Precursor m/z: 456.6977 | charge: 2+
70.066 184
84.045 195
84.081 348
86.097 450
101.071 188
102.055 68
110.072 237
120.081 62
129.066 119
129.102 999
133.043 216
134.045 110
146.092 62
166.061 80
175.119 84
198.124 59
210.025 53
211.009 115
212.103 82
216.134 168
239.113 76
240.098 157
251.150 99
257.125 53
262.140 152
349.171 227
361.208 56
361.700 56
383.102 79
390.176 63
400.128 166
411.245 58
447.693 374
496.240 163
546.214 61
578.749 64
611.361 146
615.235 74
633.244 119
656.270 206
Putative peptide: QQC(+57.02)FSKD
Confidence: secure, 99%
Alternative assignments: none
Error: +0.1 ppm
Matched intensity: 46%
Bond coverage: 5 of 6
Source protein: Transcription intermediary factor 1-beta (TRIM28, Q13263)
Cleavage: one end was not made by the enzyme
Order not fixed by the main ion series: none
Fragment assignments:
70.066 184 ?
84.045 195 immonium Q-NH3
84.081 348 immonium K-NH3
86.097 450 ?
101.071 188 a1
102.055 68 ?
110.072 237 ?
120.081 62 immonium F
129.066 119 ?
129.102 999 ?
133.043 216 immonium C(cam)
134.045 110 y1
146.092 62 ?
166.061 80 ?
175.119 84 ?
198.124 59 ?
210.025 53 ?
211.009 115 ?
212.103 82 ?
216.134 168 ?
239.113 76 b2-H2O
240.098 157 b2-NH3
251.150 99 ?
257.125 53 b2
262.140 152 y2
349.171 227 y3
361.208 56 ?
361.700 56 ?
383.102 79 ?
390.176 63 b6 2+
400.128 166 b3-NH3
411.245 58 ?
447.693 374 p-H2O 2+
496.240 163 y4
546.214 61 b4-H2O
578.749 64 ?
611.361 146 ?
615.235 74 ?
633.244 119 b5-H2O
656.270 206 y5

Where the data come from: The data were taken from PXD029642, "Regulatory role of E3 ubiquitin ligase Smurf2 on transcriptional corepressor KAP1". The sample derives from Homo sapiens. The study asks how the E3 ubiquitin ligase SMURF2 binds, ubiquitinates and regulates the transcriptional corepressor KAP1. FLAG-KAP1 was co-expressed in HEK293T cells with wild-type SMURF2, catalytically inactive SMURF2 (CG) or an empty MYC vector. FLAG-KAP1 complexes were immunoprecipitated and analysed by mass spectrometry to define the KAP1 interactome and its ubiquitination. The sample: strain: HEK293T; material: cells; genotype: FLAG-KAP1 overexpression. Digestion of the proteins employed trypsin. Fragmentation by HCD; spectra measured on Q Exactive.